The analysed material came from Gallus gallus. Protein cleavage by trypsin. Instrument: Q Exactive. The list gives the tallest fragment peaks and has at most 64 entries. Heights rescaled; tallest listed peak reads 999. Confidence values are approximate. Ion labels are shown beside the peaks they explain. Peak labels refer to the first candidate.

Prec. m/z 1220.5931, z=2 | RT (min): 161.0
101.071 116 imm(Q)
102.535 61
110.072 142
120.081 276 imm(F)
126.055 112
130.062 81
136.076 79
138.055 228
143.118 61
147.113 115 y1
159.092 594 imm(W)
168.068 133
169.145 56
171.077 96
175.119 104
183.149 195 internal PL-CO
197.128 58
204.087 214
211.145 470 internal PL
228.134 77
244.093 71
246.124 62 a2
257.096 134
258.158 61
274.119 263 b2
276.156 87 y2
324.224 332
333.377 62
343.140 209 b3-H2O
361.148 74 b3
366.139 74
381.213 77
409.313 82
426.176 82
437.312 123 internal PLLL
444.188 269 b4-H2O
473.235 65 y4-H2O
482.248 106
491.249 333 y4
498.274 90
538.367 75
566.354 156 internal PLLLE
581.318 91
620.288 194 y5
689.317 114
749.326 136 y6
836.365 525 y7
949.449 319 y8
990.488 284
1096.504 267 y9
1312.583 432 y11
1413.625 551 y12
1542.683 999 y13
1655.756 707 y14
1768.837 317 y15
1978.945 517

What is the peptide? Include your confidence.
{"WSSTPLLLETSEFLSEESQEK": "near certain, 99%"}

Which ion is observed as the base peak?
The ion y13 gives the peak at m/z 1542.683; it corresponds to the last 13 residues (ETSEFLSEESQEK), charge 1+.

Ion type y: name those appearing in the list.
y1, y2, y4, y5, y6, y7, y8, y9, y11, y12, y13, y14 and y15.

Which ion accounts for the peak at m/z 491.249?
The ion observed at m/z 491.249 is y4. It represents the last 4 residues (SQEK), charge 1+.